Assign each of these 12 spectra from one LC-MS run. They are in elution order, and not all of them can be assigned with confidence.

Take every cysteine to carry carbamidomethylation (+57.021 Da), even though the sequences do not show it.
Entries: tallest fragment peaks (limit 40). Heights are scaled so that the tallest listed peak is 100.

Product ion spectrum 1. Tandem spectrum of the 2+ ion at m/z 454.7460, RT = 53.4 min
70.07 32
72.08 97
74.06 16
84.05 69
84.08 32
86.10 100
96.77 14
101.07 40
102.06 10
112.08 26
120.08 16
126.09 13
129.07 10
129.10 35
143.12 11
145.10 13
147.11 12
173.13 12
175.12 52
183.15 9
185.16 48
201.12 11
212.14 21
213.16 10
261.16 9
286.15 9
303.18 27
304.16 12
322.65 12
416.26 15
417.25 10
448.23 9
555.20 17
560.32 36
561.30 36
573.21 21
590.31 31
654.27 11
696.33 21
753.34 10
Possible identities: {"LVASYNNK": "20%", "LVSAYNNK": "10%"}
Interpreted peaks for the first candidate: 72.08 = immonium V, 84.08 = immonium K-NH3, 86.10 = immonium L/I, 129.10 = y1-H2O, 147.11 = y1, 185.16 = a2, 213.16 = b2, 261.16 = y2, 696.33 = y6

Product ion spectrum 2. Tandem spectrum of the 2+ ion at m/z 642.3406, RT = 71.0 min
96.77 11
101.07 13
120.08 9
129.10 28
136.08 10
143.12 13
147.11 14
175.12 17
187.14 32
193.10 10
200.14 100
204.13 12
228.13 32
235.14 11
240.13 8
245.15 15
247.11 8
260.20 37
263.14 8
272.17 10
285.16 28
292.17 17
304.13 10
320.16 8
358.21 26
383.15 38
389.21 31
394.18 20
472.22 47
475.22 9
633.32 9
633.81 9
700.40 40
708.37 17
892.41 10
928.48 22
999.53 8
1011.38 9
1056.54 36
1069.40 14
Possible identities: not identified

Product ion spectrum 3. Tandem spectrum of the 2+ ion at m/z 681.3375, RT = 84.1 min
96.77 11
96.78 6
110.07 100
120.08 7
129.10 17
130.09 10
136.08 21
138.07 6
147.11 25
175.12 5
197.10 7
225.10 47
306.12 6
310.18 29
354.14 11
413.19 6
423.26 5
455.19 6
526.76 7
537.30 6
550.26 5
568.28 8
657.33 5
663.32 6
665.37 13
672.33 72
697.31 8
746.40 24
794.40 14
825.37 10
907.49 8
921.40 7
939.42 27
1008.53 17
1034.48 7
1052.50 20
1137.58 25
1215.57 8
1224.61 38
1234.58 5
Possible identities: unknown

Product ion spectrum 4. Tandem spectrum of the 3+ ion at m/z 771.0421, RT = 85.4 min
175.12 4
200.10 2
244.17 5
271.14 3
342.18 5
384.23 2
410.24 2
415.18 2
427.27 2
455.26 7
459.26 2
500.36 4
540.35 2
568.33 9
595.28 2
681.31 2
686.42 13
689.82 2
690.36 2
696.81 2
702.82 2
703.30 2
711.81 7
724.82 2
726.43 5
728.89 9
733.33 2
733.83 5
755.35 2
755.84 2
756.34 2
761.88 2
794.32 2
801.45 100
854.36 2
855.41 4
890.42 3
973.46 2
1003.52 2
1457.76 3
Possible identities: unassigned

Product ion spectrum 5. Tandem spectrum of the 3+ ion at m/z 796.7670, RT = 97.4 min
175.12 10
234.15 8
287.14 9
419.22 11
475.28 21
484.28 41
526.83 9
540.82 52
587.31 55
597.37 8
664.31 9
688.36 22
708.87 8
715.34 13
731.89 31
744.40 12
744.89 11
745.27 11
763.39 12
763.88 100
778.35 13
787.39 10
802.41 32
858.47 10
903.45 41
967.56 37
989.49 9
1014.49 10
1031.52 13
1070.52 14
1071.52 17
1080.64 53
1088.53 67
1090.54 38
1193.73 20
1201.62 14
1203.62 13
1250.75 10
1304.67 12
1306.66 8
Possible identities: unassigned

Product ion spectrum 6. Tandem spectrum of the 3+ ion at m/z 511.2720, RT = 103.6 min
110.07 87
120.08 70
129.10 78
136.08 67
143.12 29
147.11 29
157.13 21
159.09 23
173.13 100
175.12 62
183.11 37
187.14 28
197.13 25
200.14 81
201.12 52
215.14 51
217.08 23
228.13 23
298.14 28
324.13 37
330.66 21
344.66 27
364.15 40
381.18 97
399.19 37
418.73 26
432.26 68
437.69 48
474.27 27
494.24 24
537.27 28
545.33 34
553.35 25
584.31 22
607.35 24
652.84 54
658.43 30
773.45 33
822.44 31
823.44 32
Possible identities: unknown

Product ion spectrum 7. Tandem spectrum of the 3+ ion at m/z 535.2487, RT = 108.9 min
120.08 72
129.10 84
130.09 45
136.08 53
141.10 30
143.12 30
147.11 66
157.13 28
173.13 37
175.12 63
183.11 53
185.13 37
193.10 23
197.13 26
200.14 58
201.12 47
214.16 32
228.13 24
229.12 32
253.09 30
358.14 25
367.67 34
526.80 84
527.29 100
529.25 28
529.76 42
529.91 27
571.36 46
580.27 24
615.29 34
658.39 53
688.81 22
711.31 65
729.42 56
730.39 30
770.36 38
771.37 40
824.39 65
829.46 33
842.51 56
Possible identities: {"QVM[+15.9949]GNPHLMEFER": "99%"}
Monoisotopic mass: 1602.7283 Da
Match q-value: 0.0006
Interpreted peaks: 120.08 = immonium F, 175.12 = y1, 200.14 = a2, 228.13 = b2, 358.14 = b3-NH3, 529.25 = parent-H2O+++, 529.76 = y8++, 580.27 = y4, 615.29 = y10++, 688.81 = y11++, 711.31 = y5, 824.39 = y6

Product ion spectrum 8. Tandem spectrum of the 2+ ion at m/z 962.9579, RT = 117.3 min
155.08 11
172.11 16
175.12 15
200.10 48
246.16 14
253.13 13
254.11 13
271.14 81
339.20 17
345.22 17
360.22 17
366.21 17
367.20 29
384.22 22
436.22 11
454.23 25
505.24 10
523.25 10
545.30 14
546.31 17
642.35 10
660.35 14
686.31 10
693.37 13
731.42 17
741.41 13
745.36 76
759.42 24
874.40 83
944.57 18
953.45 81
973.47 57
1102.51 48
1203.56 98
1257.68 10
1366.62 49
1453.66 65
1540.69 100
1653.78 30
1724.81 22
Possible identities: not identified

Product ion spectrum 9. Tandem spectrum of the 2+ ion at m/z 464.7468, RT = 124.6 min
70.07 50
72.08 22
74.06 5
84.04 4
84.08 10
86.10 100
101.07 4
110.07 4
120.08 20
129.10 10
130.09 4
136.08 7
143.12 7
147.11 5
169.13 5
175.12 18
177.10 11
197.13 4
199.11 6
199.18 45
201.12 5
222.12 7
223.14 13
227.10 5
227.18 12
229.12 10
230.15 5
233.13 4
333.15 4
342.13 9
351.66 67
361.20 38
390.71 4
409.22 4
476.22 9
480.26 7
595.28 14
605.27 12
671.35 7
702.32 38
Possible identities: {"LLPEDWR": "90%"}
Monoisotopic mass: 927.4814 Da
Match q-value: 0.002
Interpreted peaks: 70.07 = immonium P, 84.04 = immonium E-H2O, 86.10 = immonium L/I, 175.12 = y1, 199.11 = int. PE-CO, 199.18 = a2, 227.10 = int. PE, 227.18 = b2, 342.13 = int. PED, 351.66 = y5++, 361.20 = y2, 476.22 = y3, 605.27 = y4, 702.32 = y5

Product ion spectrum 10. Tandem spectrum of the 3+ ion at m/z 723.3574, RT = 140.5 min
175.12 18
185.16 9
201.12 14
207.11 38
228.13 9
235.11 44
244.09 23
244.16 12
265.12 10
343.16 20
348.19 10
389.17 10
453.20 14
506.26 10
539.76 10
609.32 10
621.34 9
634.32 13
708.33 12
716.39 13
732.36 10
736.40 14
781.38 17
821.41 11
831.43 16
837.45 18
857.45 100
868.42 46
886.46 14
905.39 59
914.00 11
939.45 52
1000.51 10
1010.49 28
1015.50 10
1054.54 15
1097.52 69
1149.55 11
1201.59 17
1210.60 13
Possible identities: not identified
Some peaks fit a peptide that may have been co-isolated: SFISAASFQETTR [z=2] - 175.12 = y1, 235.11 = b2, 348.19 = b3, 506.26 = b5, 634.32 = y5, 781.38 = y6, 868.42 = y7, 939.45 = b9, 1010.49 = y9, 1097.52 = y10, 1210.60 = y11

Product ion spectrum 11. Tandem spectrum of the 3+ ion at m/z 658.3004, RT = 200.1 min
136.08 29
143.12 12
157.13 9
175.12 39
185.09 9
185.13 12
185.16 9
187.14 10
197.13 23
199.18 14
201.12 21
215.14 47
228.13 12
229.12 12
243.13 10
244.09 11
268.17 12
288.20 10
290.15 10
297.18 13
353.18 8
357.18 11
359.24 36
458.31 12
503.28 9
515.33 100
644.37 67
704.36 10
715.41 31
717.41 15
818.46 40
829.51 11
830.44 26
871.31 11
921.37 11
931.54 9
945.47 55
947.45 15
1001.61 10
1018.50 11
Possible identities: no peptide assigned

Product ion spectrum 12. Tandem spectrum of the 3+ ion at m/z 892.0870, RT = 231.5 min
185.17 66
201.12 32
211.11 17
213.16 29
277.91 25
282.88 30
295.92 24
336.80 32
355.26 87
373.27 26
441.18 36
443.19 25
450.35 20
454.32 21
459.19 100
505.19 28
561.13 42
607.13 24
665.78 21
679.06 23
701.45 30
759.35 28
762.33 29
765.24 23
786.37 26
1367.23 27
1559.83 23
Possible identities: none found

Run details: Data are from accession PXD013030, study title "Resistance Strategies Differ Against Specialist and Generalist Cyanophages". Conditions of this sample: organism: Synechococcus; treatment: cyanophage infection. The proteins had been digested by trypsin. The instrument in this experiment was Q Exactive; ions were fragmented by HCD.